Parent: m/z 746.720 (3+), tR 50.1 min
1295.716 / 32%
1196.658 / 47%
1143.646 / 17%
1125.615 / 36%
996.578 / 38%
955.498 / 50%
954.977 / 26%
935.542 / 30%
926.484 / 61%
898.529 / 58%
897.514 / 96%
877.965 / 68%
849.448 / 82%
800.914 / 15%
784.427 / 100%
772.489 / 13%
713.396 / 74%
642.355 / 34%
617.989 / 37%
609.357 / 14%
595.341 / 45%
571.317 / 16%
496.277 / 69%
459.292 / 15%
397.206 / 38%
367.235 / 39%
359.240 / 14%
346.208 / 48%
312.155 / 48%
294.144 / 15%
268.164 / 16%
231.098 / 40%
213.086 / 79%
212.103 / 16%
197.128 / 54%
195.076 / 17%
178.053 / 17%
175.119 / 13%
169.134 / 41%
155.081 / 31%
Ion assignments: 212.10 = int GPG, 213.09 = b2-H2O+, 231.10 = b2+, 312.16 = b3-H2O+, 346.21 = y3+, 459.29 = y4+, 772.49 = y7+, 800.91 = y15++, 849.45 = y16++, 877.97 = y17++, 926.48 = y18++, 935.54 = y8+, 954.98 = y19++, 1143.65 = y10+
First choice: ETVGPGPGDDAVAHYLTVIAQK, probability 0.99
Chemical formula: C99H156N26O33
Calculated mass: 2237.1328 Da
Explained intensity: 35%
Bond coverage: 11 of 21
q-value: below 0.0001
Species: Amycolatopsis mediterranei
Neutral mass: 2237.138 Da
Stretches of unproven order: E1-T2, G8-V12, A13-H14, L16-V18, A20-K22

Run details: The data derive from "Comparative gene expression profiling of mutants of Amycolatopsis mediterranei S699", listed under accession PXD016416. The specimen is from Amycolatopsis mediterranei S699. The sample: material: cells. Proteolysis: trypsin. The mass spectrometer was Q Exactive.